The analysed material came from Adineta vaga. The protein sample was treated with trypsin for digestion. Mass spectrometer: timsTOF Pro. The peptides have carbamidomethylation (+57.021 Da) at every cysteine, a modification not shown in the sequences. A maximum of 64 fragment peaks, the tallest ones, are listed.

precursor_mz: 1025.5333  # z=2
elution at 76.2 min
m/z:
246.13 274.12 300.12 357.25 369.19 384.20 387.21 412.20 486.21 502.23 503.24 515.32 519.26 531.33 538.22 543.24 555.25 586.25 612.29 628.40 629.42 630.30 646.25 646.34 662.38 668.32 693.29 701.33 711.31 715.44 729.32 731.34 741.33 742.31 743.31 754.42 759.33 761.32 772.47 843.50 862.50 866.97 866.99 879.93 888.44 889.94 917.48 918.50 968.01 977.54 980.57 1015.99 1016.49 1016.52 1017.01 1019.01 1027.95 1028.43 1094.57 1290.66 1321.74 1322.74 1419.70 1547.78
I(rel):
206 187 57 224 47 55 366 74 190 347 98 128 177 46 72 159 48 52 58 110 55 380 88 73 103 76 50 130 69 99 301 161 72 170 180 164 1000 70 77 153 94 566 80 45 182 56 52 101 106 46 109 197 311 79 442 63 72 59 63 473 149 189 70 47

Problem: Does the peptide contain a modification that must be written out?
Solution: No, nothing to report.

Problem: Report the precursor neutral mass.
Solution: (m/z − 1.00728) × 2 = 2049.052 Da.

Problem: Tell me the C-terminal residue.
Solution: Arginine, written R.

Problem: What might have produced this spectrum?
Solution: DTTPQWPIMHAQLLGVSR
How sure: 0.99

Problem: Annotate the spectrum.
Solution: 866.97 = y15++, 1017.01 = precursor-NH3++, 729.32 = b6, 1322.74 = y12 13C, 754.42 = y13++, 543.24 = b5, 843.50 = y8, 1321.74 = y12, 701.33 = a6, 980.57 = y9, 968.01 = y17++, 1016.52 = precursor-H2O++, 772.47 = y7, 412.20 = internal PQW, 711.31 = b6-H2O, 1094.57 = y10-NH3, 300.12 = b3-H2O, 917.48 = y16++, 531.33 = y5

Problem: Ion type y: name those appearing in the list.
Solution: y5, y7, y8, y9, y12, y13, y15, y16 and y17.

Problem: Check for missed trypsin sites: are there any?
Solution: Missed cleavages: none.

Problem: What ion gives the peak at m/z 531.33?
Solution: m/z 531.33 is identified as y5, representing the last 5 residues (LGVSR), charge 1+.

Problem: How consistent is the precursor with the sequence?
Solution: The error is +2.7 ppm, given a calculated m/z of 1025.5306.